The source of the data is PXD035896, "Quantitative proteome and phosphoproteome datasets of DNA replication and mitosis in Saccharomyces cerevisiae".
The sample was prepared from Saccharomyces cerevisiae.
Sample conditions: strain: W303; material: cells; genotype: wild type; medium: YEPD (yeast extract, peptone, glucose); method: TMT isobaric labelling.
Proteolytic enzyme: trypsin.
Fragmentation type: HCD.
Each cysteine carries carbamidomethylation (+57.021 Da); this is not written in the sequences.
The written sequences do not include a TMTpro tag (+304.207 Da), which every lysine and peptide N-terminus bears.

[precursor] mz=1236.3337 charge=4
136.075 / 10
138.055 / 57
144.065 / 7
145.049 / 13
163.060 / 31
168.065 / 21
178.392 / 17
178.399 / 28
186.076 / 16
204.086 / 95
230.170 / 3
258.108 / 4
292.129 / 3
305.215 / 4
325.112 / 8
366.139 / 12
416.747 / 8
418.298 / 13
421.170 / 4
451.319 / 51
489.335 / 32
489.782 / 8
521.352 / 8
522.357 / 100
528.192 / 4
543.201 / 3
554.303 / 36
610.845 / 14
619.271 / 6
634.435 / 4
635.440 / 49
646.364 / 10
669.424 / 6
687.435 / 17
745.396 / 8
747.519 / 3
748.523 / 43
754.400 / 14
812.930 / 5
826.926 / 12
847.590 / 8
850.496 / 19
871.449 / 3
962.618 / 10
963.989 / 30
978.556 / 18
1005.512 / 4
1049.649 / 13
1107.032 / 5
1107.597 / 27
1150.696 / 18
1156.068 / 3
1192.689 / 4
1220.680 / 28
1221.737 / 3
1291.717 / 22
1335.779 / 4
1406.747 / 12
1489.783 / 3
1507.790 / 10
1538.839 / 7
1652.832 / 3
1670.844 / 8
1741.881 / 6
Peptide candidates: unidentified